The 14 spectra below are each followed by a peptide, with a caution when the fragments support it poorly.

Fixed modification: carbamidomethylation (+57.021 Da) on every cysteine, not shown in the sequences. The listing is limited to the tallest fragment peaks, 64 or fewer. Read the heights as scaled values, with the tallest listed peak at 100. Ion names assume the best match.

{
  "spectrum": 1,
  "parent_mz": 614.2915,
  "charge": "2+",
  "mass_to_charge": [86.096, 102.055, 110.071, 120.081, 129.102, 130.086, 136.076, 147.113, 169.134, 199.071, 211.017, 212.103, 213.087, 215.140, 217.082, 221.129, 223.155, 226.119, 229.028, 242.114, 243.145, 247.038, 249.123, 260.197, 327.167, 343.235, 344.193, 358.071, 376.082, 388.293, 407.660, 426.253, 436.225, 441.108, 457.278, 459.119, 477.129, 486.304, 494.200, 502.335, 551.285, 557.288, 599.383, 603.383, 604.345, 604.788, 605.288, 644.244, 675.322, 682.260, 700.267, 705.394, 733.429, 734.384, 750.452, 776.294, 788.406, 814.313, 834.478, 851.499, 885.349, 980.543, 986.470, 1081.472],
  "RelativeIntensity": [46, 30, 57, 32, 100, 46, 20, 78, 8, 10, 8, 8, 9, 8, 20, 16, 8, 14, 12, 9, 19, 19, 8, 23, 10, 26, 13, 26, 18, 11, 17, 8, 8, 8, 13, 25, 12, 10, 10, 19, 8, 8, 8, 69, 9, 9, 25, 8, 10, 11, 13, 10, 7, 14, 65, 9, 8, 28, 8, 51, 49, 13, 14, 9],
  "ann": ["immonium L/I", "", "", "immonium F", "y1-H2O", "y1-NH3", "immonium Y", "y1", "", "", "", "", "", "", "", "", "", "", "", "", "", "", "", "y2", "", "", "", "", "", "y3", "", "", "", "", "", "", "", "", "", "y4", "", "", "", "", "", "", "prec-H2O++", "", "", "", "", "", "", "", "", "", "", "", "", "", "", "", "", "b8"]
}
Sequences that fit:
* T(+79.97)SYFFNKIK - 40%
* TS(+79.97)YFFNKIK - 40%
* TSY(+79.97)FFNKIK - 20%
Too few site-determining ions to place the modification firmly.
Measured neutral mass: 1226.568 Da

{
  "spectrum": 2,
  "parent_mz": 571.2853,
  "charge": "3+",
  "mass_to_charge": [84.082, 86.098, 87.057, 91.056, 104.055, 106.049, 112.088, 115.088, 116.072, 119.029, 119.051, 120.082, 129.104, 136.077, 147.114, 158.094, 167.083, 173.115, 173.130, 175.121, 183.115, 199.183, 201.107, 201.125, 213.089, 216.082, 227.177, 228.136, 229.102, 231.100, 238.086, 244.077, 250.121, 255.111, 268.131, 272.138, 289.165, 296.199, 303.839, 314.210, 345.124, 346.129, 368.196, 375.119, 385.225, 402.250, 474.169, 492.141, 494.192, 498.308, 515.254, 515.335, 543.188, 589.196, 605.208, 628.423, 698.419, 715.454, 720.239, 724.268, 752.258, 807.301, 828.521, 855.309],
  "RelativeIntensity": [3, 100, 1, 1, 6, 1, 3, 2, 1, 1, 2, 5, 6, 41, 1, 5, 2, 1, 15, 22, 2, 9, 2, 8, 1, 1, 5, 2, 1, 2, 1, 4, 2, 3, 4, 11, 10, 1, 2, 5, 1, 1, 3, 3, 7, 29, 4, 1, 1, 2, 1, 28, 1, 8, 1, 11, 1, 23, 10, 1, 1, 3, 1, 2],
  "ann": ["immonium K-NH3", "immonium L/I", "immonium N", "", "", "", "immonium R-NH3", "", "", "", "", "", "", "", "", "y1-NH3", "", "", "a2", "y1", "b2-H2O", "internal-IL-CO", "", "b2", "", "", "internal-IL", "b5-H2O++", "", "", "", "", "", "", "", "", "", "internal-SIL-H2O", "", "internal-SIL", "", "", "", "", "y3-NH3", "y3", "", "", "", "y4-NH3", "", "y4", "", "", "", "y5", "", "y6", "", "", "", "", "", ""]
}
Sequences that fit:
* SIGSKS(+79.97)ELDSILNLR - 55%
* SIGS(+79.97)KSELDSILNLR - 25%
* S(+79.97)IGSKSELDSILNLR - 5%
Too few site-determining ions to place the modification firmly.
Measured neutral mass: 1710.834 Da

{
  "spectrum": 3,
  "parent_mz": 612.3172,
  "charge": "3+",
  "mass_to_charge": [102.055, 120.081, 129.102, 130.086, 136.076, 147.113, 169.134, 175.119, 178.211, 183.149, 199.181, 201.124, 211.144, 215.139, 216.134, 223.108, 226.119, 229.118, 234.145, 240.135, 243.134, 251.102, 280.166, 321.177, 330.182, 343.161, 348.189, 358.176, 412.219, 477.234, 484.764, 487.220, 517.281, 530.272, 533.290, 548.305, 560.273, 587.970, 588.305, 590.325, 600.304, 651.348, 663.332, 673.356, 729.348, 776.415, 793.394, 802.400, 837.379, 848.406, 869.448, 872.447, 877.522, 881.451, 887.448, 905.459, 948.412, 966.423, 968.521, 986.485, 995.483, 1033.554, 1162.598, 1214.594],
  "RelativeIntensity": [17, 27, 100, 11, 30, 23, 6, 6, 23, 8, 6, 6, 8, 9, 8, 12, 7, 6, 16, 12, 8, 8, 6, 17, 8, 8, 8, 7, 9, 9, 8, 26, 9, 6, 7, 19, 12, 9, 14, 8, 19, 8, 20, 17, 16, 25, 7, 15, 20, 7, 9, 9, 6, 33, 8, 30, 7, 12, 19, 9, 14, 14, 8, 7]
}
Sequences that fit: none found
Measured neutral mass: 1833.930 Da

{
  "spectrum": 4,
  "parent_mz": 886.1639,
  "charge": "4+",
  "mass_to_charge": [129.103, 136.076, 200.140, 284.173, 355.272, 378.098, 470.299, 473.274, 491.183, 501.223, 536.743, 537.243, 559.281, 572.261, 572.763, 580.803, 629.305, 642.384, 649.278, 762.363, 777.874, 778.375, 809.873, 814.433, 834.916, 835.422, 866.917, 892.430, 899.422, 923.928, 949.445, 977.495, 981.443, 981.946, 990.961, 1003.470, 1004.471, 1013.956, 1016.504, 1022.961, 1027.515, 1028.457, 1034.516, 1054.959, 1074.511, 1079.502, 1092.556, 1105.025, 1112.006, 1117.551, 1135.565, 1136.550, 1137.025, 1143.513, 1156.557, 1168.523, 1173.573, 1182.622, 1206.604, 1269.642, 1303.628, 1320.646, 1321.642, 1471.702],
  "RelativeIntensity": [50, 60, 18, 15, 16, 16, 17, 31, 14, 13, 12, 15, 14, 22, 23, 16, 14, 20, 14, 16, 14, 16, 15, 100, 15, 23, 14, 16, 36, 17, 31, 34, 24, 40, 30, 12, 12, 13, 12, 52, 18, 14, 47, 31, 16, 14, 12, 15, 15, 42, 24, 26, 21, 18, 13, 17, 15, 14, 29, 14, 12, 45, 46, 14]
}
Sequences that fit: no peptide assigned
Measured neutral mass: 3540.626 Da

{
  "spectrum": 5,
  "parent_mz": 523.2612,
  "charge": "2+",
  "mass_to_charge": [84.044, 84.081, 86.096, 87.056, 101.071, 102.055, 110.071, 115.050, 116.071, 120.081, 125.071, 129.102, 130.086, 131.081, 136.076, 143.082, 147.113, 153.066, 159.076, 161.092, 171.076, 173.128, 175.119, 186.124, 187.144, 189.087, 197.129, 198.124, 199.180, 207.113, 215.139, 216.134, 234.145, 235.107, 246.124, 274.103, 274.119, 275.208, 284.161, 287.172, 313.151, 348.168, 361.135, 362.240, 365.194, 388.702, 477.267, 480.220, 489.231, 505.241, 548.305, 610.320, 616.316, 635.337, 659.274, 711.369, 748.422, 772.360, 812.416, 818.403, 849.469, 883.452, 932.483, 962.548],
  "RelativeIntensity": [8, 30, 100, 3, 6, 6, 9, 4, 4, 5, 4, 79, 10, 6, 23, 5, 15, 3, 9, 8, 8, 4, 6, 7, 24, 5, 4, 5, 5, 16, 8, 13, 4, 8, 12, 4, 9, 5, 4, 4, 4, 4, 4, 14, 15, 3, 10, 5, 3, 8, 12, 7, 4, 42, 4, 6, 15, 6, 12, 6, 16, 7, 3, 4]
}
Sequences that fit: unassigned
Measured neutral mass: 1044.508 Da

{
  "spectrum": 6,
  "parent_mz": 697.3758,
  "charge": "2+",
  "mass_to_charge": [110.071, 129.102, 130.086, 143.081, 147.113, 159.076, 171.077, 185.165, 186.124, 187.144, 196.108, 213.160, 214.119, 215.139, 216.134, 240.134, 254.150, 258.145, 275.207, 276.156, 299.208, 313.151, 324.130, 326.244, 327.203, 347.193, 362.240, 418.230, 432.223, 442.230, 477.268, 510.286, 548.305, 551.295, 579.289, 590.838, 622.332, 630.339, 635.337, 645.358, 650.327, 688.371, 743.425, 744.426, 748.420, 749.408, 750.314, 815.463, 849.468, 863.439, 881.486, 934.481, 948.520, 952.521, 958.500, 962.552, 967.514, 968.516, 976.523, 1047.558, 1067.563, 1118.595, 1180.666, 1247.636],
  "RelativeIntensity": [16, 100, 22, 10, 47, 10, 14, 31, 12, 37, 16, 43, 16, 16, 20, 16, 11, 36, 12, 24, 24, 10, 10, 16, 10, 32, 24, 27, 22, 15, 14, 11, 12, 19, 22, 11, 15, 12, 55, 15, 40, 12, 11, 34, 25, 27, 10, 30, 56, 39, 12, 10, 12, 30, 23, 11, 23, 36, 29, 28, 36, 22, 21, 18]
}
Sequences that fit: unknown
Measured neutral mass: 1392.737 Da

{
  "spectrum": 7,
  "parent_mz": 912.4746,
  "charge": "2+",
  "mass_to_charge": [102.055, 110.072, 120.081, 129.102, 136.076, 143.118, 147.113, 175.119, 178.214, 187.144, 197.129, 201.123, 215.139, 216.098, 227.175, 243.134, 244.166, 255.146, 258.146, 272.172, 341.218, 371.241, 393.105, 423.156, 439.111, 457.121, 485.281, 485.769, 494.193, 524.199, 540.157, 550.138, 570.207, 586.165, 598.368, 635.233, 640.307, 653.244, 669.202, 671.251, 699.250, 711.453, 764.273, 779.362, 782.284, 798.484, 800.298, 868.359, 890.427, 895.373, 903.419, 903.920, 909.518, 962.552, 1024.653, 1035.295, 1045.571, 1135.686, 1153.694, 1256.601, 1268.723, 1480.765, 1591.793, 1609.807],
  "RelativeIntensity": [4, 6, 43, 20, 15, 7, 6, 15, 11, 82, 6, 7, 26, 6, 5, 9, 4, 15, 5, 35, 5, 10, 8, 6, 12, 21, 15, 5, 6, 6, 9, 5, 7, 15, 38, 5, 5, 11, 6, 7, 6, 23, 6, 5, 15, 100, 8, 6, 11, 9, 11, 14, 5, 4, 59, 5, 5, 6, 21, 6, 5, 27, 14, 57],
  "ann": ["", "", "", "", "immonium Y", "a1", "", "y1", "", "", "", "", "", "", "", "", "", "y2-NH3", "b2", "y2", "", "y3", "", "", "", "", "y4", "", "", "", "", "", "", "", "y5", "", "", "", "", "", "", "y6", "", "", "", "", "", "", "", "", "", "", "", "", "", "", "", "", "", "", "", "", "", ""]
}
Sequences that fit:
* (+42.01)-KSDY(+79.97)DLLRIINVPR - 95%
Cleavages seen: 7 of 13; Measured neutral mass: 1822.935 Da

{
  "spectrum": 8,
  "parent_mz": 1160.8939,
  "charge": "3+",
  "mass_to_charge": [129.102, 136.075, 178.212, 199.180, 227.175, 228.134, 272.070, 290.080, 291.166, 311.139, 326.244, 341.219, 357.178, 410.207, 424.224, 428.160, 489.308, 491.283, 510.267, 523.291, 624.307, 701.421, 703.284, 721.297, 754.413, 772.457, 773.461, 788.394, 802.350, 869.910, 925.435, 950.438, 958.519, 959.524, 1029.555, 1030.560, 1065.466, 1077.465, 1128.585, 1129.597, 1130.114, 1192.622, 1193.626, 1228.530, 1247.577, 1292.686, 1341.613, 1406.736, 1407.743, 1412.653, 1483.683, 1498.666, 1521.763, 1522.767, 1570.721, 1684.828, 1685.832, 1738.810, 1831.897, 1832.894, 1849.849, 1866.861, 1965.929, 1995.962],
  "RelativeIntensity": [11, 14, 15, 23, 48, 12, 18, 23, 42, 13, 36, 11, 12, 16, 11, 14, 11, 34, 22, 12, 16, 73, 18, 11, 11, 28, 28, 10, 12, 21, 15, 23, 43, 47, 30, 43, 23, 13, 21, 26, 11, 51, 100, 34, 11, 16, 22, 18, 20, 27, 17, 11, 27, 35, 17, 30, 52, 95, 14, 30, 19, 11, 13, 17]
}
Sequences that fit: no confident match
Measured neutral mass: 3479.660 Da

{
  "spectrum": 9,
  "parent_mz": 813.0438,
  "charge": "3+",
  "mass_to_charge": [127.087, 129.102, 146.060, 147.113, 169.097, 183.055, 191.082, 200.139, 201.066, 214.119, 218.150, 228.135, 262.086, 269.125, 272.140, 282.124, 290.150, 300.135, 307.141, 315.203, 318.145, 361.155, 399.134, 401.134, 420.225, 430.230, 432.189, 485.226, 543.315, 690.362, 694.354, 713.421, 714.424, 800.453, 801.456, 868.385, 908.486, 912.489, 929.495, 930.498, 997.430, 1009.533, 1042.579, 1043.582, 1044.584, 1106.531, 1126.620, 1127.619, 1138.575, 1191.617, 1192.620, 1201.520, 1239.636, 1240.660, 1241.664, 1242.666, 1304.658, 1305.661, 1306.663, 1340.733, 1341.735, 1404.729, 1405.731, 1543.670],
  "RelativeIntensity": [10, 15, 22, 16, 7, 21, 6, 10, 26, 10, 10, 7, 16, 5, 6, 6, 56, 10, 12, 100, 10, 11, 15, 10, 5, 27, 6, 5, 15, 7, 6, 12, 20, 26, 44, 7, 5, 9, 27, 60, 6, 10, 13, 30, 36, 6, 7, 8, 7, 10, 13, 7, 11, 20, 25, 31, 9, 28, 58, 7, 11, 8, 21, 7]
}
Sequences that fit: unknown
Measured neutral mass: 2436.110 Da

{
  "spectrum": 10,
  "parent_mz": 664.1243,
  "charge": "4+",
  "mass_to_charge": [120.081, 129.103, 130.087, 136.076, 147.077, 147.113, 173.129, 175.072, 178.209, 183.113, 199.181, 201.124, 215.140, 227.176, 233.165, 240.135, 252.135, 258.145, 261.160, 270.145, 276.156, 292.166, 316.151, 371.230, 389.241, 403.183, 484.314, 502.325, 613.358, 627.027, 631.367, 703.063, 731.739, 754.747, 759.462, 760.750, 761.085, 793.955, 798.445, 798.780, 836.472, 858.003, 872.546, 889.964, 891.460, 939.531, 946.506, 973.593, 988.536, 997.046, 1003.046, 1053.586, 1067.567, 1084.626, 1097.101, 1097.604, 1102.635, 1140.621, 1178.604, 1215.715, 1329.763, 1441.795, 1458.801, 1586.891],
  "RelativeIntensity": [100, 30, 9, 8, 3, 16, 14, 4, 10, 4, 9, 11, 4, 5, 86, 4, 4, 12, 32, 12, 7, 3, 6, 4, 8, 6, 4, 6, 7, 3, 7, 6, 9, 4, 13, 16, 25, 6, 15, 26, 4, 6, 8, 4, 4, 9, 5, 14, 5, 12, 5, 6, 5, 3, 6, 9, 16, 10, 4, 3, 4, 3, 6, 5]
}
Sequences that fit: not identified
Measured neutral mass: 2652.468 Da

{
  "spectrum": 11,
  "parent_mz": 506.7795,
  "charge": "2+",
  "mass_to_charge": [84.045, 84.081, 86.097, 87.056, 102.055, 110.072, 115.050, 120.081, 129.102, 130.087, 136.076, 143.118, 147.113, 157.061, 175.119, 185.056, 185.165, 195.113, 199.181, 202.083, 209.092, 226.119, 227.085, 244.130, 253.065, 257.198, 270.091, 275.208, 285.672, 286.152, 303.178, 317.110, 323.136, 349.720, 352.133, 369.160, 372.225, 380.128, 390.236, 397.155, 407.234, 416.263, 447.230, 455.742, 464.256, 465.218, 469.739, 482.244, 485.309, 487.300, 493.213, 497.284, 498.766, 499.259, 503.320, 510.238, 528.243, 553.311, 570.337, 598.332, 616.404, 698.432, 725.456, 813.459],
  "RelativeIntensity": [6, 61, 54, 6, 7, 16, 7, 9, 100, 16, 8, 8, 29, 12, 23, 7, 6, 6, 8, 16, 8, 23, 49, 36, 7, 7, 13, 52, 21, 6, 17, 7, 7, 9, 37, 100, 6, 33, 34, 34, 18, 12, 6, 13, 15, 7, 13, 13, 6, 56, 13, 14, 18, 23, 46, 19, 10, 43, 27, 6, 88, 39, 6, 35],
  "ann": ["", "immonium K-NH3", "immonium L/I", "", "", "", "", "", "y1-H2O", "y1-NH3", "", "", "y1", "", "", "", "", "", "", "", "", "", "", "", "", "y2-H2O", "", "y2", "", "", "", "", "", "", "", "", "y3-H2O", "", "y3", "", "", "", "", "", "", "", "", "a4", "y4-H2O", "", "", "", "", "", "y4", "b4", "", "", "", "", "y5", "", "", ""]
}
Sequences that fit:
* T(+79.97)KSILDKK - 95%
Cleavages seen: 5 of 7; Measured neutral mass: 1011.544 Da

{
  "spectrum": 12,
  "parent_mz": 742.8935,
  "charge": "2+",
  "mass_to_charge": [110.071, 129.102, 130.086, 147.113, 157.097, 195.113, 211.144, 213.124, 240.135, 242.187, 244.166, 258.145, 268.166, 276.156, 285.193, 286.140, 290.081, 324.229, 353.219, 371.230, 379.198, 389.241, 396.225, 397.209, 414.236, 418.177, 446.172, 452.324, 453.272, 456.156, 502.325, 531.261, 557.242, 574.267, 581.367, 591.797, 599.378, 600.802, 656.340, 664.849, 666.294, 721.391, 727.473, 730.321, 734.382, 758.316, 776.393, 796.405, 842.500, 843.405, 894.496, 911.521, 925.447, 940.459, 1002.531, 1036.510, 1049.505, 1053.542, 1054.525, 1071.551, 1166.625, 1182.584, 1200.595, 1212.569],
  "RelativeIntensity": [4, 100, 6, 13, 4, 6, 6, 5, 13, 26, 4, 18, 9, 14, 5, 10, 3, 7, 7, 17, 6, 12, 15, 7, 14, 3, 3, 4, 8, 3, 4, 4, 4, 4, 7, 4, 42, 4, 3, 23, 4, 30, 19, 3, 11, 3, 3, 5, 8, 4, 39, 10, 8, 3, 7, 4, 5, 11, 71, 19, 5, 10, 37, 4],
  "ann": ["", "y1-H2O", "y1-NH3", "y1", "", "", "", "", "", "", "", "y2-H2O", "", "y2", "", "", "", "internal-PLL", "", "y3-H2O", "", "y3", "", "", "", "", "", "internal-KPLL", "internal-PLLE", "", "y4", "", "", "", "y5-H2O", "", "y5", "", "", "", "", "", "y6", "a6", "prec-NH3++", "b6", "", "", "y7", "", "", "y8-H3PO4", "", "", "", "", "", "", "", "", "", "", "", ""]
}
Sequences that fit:
* SFKIS(+79.97)DKPLLEK - 70%
* S(+79.97)FKISDKPLLEK - 25%
Too few site-determining ions to place the modification firmly.
Measured neutral mass: 1483.772 Da

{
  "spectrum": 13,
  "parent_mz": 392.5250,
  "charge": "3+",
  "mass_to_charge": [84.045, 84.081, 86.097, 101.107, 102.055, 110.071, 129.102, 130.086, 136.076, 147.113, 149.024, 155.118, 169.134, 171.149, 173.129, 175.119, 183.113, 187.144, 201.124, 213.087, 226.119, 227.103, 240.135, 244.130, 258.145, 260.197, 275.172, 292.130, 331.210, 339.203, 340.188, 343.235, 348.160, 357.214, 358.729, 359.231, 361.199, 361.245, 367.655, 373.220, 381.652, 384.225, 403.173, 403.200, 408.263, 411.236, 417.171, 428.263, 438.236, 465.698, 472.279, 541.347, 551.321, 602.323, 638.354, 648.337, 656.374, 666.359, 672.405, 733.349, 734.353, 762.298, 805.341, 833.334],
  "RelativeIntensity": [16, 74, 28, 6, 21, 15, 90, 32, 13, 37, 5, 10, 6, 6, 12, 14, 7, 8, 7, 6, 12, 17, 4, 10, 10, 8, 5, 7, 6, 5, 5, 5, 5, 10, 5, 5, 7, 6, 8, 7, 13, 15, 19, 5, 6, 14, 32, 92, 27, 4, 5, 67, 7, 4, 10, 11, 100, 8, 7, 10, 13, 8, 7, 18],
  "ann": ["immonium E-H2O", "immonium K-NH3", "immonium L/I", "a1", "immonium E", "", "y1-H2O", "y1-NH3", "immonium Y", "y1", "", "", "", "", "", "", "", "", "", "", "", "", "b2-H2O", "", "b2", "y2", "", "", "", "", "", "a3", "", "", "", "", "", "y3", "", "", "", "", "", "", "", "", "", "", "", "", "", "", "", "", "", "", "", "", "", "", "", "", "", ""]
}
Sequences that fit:
* KEISY(+79.97)NTIK - 75%
* KEIS(+79.97)YNTIK - 20%
Too few site-determining ions to place the modification firmly.
Measured neutral mass: 1174.553 Da

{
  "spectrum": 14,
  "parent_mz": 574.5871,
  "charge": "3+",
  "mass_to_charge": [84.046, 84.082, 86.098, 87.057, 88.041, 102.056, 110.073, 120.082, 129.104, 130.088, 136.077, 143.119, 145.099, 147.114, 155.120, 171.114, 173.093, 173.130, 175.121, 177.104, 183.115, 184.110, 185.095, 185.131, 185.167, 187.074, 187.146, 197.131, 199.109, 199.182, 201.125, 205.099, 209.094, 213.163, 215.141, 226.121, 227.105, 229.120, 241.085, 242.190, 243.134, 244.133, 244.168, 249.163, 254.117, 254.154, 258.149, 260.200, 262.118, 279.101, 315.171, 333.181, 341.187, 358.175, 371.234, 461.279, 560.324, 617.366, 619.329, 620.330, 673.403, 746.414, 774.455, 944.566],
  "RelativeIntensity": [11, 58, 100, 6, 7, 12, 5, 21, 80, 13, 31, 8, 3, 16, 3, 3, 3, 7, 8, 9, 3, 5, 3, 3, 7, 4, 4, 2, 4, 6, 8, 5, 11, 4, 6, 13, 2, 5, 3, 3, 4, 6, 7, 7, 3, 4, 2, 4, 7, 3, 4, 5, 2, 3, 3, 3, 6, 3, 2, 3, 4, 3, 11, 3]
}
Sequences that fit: no peptide assigned
Measured neutral mass: 1720.739 Da

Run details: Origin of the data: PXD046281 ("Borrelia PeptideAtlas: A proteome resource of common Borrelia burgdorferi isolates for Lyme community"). Organism: Borreliella burgdorferi. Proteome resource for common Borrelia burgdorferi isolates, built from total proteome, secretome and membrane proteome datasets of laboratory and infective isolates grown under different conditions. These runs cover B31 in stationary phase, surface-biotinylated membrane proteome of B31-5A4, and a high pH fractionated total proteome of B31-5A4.